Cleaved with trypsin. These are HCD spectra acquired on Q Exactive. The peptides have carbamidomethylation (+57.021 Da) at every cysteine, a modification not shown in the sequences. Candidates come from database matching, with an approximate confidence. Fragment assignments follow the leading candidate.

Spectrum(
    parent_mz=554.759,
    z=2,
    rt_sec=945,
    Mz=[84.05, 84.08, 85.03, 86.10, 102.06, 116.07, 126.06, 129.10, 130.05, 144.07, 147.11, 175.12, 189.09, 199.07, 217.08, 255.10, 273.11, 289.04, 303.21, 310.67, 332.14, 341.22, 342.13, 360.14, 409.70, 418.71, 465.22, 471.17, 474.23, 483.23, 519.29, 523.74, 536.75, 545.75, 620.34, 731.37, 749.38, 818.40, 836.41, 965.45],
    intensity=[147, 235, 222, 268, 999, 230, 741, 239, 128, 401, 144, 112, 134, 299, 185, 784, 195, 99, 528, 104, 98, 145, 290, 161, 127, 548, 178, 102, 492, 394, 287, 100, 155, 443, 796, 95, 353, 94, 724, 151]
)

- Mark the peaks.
  84.05 → immonium E-18
84.08 → immonium K-17
102.06 → immonium E
116.07 → a1
129.10 → y1-18
144.07 → b1
147.11 → y1
189.09 → internal ES-28
199.07 → internal ES-18
217.08 → internal ES
255.10 → b2-18
273.11 → b2
303.21 → y2
310.67 → y5^2
332.14 → a3
342.13 → b3-18
360.14 → b3
409.70 → y7-18^2
418.71 → y7^2
471.17 → b4-18
474.23 → y8-18^2
483.23 → y8^2
519.29 → y4
545.75 → precursor-18^2
620.34 → y5
731.37 → y6-18
749.38 → y6
818.40 → y7-18
836.41 → y7
965.45 → y8

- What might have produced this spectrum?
  (ac)-TESETTDRK
Chance of being right: 0.99
Close rivals: -

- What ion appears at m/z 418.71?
  The peak at m/z 418.71 is assigned to y7^2, which represents the last 7 residues (SETTDRK), charge 2+.

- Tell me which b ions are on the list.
  b1, b2 and b3.